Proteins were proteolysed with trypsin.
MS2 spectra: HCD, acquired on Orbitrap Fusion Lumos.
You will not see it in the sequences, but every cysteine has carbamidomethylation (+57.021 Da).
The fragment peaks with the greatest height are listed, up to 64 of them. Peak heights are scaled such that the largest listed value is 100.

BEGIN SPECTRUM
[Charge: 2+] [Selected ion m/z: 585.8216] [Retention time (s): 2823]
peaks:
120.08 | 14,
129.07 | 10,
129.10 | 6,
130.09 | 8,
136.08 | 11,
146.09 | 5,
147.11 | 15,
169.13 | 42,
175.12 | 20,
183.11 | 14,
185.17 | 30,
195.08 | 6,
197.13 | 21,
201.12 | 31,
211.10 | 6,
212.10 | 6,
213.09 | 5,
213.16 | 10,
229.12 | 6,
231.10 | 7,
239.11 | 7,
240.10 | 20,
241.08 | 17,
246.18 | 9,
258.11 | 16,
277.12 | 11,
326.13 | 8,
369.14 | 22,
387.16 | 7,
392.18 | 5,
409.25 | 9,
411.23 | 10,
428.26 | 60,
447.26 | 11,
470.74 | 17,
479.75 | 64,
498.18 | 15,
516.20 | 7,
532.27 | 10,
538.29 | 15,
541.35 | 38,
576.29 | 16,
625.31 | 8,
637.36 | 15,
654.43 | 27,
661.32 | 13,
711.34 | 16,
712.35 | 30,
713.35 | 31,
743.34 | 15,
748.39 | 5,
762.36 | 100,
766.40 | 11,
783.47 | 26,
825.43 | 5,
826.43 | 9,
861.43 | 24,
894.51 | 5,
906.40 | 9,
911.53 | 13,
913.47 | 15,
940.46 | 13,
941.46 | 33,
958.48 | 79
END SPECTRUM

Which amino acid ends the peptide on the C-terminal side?
Arginine (R)

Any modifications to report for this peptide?
Modifications to report: none.

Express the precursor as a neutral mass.
1169.629 Da = 2 × (m/z − 1.00728).

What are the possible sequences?
VLPVTEEIDR, confident

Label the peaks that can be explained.
762.36 (y6), 958.48 (y8), 479.75 (y8(2+)), 941.46 (y8-17), 185.17 (a2), 861.43 (y7), 175.12 (y1), 470.74 (y8-18(2+)), 661.32 (y5), 532.27 (y4), 213.16 (b2)
Likely co-fragmented peptide: EEQEILPGVR [z=2] - 428.26 (y4), 541.35 (y5), 654.43 (y6), 783.47 (y7), 911.53 (y8)